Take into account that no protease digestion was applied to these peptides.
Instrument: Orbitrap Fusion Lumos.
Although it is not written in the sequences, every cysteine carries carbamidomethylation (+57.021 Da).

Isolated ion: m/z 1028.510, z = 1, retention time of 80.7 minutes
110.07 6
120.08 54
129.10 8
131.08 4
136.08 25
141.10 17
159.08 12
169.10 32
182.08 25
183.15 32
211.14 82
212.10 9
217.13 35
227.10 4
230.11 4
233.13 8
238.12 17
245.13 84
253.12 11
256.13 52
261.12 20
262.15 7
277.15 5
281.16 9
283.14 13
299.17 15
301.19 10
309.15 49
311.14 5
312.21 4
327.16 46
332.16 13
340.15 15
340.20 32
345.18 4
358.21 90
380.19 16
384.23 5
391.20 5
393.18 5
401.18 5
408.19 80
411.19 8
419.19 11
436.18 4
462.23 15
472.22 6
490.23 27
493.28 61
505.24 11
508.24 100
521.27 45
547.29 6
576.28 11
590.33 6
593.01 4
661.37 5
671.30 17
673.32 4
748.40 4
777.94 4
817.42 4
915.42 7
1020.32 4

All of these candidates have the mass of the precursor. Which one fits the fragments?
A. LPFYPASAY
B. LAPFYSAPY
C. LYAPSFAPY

A, sequence LPFYPASAY. Matched b and y ions: 10 for A, 2 for B and 3 for C.

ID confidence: 0.99
Explained peaks:
508.24 y5+
358.21 b3+
245.13 internal PF
211.14 b2+
408.19 internal PFY
493.28 a4+
120.08 F immonium
256.13 internal PAS
327.16 internal PASA
521.27 b4+
217.13 internal PF-CO
183.15 a2+
169.10 internal PA
490.23 y5-H2O+
136.08 Y immonium
182.08 y1+
261.12 internal YP
671.30 y6+
238.12 internal PAS-H2O
141.10 internal PA-CO
340.15 y3+
332.16 internal YPA
283.14 internal FY-CO
159.08 internal AS
576.28 internal PFYPA
419.19 internal YPAS
505.24 internal PFYP
253.12 y2+
212.10 internal ASA-H2O
411.19 y4+
233.13 internal YP-CO
915.42 y8+
311.14 internal FY
393.18 y4-H2O+
131.08 internal AS-CO
230.11 internal ASA